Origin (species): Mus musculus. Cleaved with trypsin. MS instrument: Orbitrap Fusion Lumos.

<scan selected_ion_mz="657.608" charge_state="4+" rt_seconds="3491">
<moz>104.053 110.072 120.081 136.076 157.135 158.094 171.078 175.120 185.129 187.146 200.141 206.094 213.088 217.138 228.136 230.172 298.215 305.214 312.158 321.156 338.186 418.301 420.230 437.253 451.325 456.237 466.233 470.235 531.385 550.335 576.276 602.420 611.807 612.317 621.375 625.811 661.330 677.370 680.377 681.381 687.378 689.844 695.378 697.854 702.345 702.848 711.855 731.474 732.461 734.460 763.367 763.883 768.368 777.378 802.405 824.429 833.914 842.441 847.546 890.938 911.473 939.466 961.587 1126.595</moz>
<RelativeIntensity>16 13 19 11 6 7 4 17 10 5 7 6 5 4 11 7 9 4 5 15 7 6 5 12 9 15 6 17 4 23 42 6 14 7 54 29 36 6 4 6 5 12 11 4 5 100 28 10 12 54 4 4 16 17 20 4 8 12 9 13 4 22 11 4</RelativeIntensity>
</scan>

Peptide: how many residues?
21 amino acid residues.

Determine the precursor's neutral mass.
Result 2626.403 Da; calc: (m/z − 1.00728) × 4.

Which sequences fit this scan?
{"(+304.21)-TSGHDHPDVATMLNILALVYR": "99%"}

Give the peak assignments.
immonium M at 104.053 | immonium H at 110.072 | immonium Y at 136.076 | internal LA-CO at 157.135 | y1-NH3 at 158.094 | y1 at 175.120 | internal LA at 185.129 | internal LN-CO at 200.141 | internal PD at 213.088 | internal LN at 228.136 | internal ILA at 298.215 | whole tag at 305.214 | internal PDV at 312.158 | y2-NH3 at 321.156 | y2 at 338.186 | y3-NH3 at 420.230 | y3 at 437.253 | b6++ at 470.235 | y4 at 550.335 | b8++ at 576.276 | y5 at 621.375 | b9++ at 625.811 | b10++ at 661.330 | b4 at 687.378 | b11-H2O++ at 702.848 | b11++ at 711.855 | y6 at 734.460 | b12-H2O++ at 768.368 | b12++ at 777.378 | b5 at 802.405 | b13++ at 833.914 | y7 at 847.546 | b14++ at 890.938 | a6 at 911.473 | b6 at 939.466 | y8 at 961.587

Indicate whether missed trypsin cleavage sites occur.
There are none.